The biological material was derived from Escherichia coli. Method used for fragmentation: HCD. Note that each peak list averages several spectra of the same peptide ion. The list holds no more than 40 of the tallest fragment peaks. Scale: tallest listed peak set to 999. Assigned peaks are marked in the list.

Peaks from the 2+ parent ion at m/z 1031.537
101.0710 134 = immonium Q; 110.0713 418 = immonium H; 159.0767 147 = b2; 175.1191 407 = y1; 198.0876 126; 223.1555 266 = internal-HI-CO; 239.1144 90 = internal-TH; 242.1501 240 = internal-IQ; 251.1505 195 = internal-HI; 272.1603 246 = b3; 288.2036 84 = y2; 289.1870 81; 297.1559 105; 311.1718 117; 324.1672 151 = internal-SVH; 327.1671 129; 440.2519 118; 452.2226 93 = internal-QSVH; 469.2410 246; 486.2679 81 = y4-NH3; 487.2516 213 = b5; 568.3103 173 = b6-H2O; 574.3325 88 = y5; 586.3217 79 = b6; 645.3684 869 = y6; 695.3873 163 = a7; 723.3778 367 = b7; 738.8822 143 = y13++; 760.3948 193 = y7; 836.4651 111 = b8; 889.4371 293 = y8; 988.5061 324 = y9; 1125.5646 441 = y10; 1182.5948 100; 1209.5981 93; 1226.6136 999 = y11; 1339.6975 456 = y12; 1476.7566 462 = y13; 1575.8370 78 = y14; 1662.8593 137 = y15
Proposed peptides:
- SAIQSVHITHVEDAANTLR, probability 99%
Modified residues: none
Calculated mass: 2061.0603 Da
Bond coverage: 15 of 18
From protein: D-tagatose-1,6-bisphosphate aldolase subunit GatZ (gatZ, P0C8J8)
Residues: 180-198
Protein's organism: Escherichia coli
Residues the ladder does not order: S1-A2, A15-T17